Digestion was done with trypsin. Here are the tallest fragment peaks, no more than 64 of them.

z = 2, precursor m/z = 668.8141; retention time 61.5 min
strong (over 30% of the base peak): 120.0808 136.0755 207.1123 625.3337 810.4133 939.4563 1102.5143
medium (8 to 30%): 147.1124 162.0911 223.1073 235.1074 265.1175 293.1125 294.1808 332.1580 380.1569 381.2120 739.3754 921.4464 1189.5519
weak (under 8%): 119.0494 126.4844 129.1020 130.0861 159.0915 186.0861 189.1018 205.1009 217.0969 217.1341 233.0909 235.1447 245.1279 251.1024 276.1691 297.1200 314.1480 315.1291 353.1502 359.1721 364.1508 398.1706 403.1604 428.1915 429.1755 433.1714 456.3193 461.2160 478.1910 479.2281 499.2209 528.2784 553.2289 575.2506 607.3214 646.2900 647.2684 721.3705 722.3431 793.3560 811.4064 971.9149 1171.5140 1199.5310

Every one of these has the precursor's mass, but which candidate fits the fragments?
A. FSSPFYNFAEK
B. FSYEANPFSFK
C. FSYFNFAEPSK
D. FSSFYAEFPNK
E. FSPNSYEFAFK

The answer is B, FSYEANPFSFK.

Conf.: 99%
Peaks accounted for:
m/z 120.0808: imm. F
m/z 129.1020: y1-H2O
m/z 130.0861: y1-NH3
m/z 136.0755: imm. Y
m/z 147.1124: y1
m/z 186.0861: int(AN)
m/z 207.1123: a2
m/z 217.0969: b2-H2O
m/z 217.1341: int(PF-CO)
m/z 223.1073: int(SY-CO)
m/z 233.0909: int(SY-H2O)
m/z 235.1074: b2
m/z 245.1279: int(PF)
m/z 251.1024: int(SY)
m/z 265.1175: int(YE-CO)
m/z 276.1691: y2-H2O
m/z 293.1125: int(YE)
m/z 294.1808: y2
m/z 297.1200: int(EAN-H2O)
m/z 314.1480: int(PFS-H2O)
m/z 315.1291: int(EAN)
m/z 332.1580: int(PFS)
m/z 359.1721: int(NPF)
m/z 364.1508: int(YEA)
m/z 380.1569: b3-H2O
m/z 381.2120: y3
m/z 398.1706: b3
m/z 478.1910: int(YEAN)
m/z 479.2281: int(PFSF)
m/z 528.2784: y4
m/z 607.3214: y5-H2O
m/z 625.3337: y5
m/z 721.3705: y6-H2O
m/z 722.3431: y6-NH3
m/z 739.3754: y6
m/z 810.4133: y7
m/z 921.4464: y8-H2O
m/z 939.4563: y8
m/z 1102.5143: y9
m/z 1189.5519: y10